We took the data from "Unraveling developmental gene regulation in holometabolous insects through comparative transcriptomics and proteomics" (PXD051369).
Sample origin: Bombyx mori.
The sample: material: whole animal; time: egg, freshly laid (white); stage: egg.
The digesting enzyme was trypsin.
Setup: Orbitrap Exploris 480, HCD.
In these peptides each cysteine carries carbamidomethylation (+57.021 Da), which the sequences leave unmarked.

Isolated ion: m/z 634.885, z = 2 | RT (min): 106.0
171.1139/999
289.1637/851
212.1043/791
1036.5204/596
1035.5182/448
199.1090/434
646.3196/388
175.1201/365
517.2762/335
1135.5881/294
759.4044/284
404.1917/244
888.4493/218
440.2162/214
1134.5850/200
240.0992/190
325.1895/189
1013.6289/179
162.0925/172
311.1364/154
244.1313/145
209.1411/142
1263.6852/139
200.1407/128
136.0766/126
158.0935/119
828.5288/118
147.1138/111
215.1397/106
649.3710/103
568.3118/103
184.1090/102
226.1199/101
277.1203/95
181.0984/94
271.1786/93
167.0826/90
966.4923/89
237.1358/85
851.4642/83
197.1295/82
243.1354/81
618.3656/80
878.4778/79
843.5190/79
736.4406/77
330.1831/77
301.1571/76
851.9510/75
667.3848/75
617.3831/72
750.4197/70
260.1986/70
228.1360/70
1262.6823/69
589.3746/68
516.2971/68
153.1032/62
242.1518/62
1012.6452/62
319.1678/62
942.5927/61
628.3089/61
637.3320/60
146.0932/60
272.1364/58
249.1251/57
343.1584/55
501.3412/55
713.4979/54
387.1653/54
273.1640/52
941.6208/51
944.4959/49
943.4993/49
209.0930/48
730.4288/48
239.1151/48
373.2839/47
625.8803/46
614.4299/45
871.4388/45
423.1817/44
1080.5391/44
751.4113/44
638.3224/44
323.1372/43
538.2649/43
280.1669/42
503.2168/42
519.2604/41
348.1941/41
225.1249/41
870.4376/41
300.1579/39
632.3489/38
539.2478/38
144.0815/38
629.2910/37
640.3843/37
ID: QQALDVIQILK
How sure: 90%
Next best: none close
Chemical formula: C57H101N15O17 | Calculated monoisotopic mass: 1267.7500 Da | Intensity explained: 11% | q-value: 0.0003 | Protein match: Ribosome maturation protein SBDS (101735480, A0A8R1WMR5) | Protein's organism: Bombyx mori | Order not shown by the fragments: none
Fragment assignments: b2-17 at 240.0992, b3-17 at 311.1364, y7 at 828.5288, y1 at 147.1138, b8-18 at 878.4778, b7-18 at 750.4197, y2 at 260.1986, y9 at 1012.6452, b6-18 at 637.3320, y4 at 501.3412, y6 at 713.4979, y8 at 941.6208, b2-18 at 239.1151, y3 at 373.2839, precursor-18^2 at 625.8803, y5 at 614.4299, b7-17 at 751.4113, b6-17 at 638.3224, b5-18 at 538.2649, b5-17 at 539.2478